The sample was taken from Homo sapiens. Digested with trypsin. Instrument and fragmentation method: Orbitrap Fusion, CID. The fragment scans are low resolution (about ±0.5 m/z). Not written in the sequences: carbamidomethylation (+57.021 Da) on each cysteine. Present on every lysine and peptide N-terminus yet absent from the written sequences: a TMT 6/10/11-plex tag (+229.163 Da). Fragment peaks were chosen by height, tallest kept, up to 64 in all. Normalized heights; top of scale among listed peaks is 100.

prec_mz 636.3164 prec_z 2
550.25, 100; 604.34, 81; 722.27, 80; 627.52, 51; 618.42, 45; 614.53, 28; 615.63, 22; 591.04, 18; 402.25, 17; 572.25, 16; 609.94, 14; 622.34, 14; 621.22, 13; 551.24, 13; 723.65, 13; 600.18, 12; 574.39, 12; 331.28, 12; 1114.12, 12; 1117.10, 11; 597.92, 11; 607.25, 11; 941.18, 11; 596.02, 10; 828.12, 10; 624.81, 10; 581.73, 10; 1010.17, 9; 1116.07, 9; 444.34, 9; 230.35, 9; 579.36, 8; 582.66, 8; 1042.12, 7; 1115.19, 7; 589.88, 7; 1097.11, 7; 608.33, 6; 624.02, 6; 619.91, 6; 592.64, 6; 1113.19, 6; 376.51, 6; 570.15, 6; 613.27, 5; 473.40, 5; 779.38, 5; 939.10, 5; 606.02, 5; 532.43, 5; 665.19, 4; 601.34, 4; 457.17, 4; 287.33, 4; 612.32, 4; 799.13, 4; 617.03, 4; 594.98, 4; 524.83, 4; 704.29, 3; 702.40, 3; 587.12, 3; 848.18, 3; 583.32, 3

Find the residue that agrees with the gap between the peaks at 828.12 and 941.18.
A gap of 113.06 fits leucine or isoleucine (L/I), residue mass 113.08.

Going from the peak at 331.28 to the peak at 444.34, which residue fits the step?
It works out to 113.06, which fits leucine or isoleucine (L/I) (residue mass 113.08).

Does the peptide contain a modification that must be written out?
No, nothing to report.

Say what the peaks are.
- 550.25: y5
- 665.19: y6 +D
- 828.12: y7 +Y
- 941.18: y8 +L
- 331.28: b1 +T
- 444.34: b2 +L
- 607.25: b3 +Y
- 722.27: b4 +D
- 779.38: b5 +G
- 1010.17: b7 +CA
- 704.29: b4-H2O
- 579.36: a3
- 627.52: prec-H2O++
- 551.24: y5 iso1

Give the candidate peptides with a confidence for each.
TLYDGCASR, firm, 99%

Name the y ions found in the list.
y5, y6, y7 and y8.

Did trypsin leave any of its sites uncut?
No missed sites.

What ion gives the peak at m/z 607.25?
The signal at m/z 607.25 corresponds to b3, namely the first 3 residues (TLY), charge 1+.